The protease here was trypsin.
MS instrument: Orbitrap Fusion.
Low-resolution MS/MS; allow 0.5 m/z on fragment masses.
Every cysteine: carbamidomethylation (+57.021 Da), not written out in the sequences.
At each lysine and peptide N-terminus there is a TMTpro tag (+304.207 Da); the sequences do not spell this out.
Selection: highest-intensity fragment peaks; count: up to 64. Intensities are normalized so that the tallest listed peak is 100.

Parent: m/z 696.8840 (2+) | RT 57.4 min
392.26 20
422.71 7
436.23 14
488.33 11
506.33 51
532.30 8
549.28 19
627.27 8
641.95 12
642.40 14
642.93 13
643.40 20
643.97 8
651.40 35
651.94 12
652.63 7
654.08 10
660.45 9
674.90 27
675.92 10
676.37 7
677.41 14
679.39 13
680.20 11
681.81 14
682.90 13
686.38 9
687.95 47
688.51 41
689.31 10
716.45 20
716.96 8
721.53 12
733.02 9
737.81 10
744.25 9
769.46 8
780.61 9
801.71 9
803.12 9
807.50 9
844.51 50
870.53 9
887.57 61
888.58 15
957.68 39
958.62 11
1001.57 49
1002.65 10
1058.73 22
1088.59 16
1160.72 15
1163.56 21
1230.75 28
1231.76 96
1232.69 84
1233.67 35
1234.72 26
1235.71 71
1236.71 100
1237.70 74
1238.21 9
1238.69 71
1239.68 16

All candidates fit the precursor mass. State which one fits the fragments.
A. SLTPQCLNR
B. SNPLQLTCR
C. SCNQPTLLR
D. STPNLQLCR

The answer is B. The counts of b and y ions that match are 3 for A, 11 for B, 2 for C and 5 for D.

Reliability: confident
Identified fragments: y7 at 887.57; b2 at 506.33; b5 at 844.51; y8 at 1001.57; p-H2O^2 at 687.95; b6 at 957.68; b7 at 1058.73; b4 at 716.45; b1 at 392.26; y4 at 549.28; y7 M+1 at 888.58; y5 at 677.41; y3 at 436.23; b2-H2O at 488.33; b6 M+1 at 958.62; y8 M+1 at 1002.65; y7-NH3 at 870.53; y4-NH3 at 532.30